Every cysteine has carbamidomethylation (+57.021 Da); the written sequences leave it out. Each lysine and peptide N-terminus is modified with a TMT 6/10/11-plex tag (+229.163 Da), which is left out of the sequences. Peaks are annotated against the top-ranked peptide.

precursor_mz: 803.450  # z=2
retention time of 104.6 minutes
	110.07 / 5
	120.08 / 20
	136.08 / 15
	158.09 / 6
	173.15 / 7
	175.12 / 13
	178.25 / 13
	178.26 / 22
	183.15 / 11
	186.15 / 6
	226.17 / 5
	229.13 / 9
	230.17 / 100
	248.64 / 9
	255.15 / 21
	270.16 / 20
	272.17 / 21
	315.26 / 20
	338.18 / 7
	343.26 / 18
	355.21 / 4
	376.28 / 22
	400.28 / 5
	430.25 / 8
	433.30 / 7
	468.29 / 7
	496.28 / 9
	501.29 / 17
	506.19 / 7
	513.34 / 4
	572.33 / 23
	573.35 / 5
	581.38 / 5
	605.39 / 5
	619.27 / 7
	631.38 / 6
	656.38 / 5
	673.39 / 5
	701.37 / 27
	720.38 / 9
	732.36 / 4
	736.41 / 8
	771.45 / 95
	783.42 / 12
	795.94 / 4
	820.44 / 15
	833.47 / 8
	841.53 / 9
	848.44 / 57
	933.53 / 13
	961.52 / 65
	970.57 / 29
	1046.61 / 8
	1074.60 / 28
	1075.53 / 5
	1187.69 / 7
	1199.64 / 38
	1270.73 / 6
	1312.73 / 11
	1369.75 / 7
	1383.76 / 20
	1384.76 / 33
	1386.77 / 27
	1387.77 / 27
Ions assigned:
m/z 175.12: y1
m/z 272.17: y2
m/z 343.26: b1
m/z 400.28: b2
m/z 572.33: b4
m/z 701.37: b5
m/z 848.44: b6
m/z 961.52: b7
m/z 1074.60: b8
m/z 1187.69: b9
m/z 158.09: y1-NH3
m/z 255.15: y2-NH3
m/z 355.21: y3-CH4SO
m/z 468.29: y4-CH4SO
m/z 581.38: y5-CH4SO
m/z 841.53: y7-CH4SO
m/z 970.57: y8-CH4SO
m/z 1199.64: y11-CH4SO
m/z 1270.73: b10-CH4SO
m/z 315.26: a1
m/z 820.44: a6
m/z 933.53: a7
m/z 1046.61: a8
m/z 771.45: p-CH4SO²⁺
m/z 120.08: immonium F
m/z 230.17: intact tag
Best match: IGGDEFIILM(ox)PR
Confidence: 0.99
Modified residues: oxidation on M10
Bonds covered: 10 of 11
From protein: Diguanylate cyclase and metal dependent phosphohydrolase (Dhaf_2264, B8FST4)
Residues: 450-461
Neutral mass: 1604.885 Da

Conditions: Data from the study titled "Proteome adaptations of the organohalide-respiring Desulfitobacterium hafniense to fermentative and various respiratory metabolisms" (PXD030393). This sample is of Desulfitobacterium hafniense DCB-2 origin. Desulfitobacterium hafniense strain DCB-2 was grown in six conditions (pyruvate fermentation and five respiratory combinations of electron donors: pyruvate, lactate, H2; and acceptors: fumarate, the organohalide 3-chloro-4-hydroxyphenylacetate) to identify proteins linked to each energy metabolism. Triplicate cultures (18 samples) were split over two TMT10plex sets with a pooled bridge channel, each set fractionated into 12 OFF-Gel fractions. Proteins were proteolysed with trypsin. Recorded with HCD fragmentation (instrument: Orbitrap Fusion Lumos).